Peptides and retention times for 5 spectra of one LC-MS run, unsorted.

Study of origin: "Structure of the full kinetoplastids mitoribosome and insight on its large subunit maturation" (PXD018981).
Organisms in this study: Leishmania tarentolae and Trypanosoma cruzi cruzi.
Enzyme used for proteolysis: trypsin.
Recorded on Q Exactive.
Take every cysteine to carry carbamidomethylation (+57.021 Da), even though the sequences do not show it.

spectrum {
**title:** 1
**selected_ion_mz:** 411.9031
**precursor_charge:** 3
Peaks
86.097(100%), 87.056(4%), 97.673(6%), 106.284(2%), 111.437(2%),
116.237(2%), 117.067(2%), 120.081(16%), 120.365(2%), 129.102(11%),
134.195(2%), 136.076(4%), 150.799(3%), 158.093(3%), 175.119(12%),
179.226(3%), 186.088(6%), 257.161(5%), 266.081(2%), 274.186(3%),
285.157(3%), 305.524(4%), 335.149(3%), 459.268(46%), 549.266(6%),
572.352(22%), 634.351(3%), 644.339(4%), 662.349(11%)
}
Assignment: GSKEFLLGQVR (99%)
Labelled peaks: 86.097 = imm. L/I, 117.067 = a_2, 120.081 = imm. F, 158.093 = y_1-17, 175.119 = y_1, 186.088 = internal GQ, 257.161 = y_2-17, 274.186 = y_2, 285.157 = internal GQV, 459.268 = y_4, 549.266 = b_5, 572.352 = y_5, 634.351 = a_6, 644.339 = b_6-18, 662.349 = b_6
Retention time: 77.5 min

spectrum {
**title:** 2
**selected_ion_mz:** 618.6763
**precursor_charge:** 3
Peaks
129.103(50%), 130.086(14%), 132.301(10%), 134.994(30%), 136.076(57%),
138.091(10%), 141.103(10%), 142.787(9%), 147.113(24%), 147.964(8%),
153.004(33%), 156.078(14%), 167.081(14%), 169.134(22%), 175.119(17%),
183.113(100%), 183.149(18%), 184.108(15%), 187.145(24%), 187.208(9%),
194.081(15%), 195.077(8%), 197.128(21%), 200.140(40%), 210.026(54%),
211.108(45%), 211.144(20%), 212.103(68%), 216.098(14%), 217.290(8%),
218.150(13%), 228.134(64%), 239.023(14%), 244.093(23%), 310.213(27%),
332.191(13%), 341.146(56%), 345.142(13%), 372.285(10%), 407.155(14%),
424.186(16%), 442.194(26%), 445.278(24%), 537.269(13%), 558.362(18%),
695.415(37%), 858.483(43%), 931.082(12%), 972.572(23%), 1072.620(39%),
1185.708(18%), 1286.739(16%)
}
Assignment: LNPNETITLYHLLNAK (99%)
Labelled peaks: 129.103 = y_1-18, 130.086 = y_1-17, 136.076 = imm. Y, 147.113 = y_1, 200.140 = a_2, 211.108 = b_2-17, 218.150 = y_2, 228.134 = b_2, 332.191 = y_3, 341.146 = internal PNE, 345.142 = internal NET, 442.194 = internal PNET, 445.278 = y_4, 558.362 = y_5, 695.415 = y_6, 858.483 = y_7, 1072.620 = y_9, 1185.708 = y_10, 1286.739 = y_11
Retention time: 129.5 min

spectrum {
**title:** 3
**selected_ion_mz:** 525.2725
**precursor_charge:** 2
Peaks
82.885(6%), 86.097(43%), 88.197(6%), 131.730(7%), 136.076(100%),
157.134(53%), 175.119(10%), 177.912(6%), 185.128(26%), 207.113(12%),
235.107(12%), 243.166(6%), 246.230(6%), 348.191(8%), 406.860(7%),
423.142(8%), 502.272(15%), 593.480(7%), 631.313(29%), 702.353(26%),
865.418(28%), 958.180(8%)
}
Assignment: ALYAEAQQR (99%)
Labelled peaks: 86.097 = imm. L/I, 136.076 = imm. Y, 157.134 = a_2, 175.119 = y_1, 185.128 = b_2, 207.113 = internal YA-28, 235.107 = internal YA, 348.191 = b_3, 502.272 = y_4, 631.313 = y_5, 702.353 = y_6, 865.418 = y_7
Retention time: 44.8 min

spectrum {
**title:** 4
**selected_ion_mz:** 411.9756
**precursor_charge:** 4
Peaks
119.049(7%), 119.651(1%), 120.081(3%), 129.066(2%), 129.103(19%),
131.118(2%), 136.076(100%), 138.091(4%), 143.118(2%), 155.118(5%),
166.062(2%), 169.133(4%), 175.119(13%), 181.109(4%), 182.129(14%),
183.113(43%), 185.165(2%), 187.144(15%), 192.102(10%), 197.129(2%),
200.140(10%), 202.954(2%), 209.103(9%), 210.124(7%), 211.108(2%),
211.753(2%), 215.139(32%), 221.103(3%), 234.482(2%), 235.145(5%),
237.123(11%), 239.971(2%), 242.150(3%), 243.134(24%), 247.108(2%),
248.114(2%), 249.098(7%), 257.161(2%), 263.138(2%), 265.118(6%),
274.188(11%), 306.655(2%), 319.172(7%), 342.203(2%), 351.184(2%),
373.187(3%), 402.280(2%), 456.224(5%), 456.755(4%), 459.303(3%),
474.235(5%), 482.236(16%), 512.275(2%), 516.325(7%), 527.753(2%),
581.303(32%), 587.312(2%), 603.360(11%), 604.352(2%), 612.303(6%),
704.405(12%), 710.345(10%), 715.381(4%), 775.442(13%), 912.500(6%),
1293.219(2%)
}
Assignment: QVYTLQHATSGGKVR (99%)
Labelled peaks: 136.076 = imm. Y, 175.119 = y_1, 200.140 = a_2, 210.124 = b_2-18, 211.108 = b_2-17, 257.161 = y_2-17, 274.188 = y_2, 373.187 = b_3-18, 402.280 = y_3, 456.755 = y_9(2+), 459.303 = y_4, 474.235 = b_4-18, 512.275 = y_10-17(2+), 516.325 = y_5, 587.312 = b_5-18, 603.360 = y_6, 704.405 = y_7, 715.381 = b_6-18, 775.442 = y_8, 912.500 = y_9
Another precursor seems to contribute: LEVYGSR/2 at m/z 412.22, with 243.134 = b_2, 319.172 = y_3, 342.203 = b_3, 482.236 = y_4, 581.303 = y_5, 710.345 = y_6
Retention time: 45.9 min

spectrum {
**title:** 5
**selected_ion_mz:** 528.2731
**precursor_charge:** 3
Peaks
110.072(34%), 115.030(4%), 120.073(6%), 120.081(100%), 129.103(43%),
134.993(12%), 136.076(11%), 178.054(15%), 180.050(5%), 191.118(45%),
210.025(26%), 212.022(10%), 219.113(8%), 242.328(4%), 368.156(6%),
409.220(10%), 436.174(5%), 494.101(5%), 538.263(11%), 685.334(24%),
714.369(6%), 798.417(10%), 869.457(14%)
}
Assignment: AFKTEHALFEFSR (99%)
Labelled peaks: 110.072 = imm. H, 120.081 = imm. F, 191.118 = a_2, 219.113 = b_2, 368.156 = internal TEH, 409.220 = y_3, 538.263 = y_4, 685.334 = y_5, 714.369 = b_6, 798.417 = y_6, 869.457 = y_7
Retention time: 93.7 min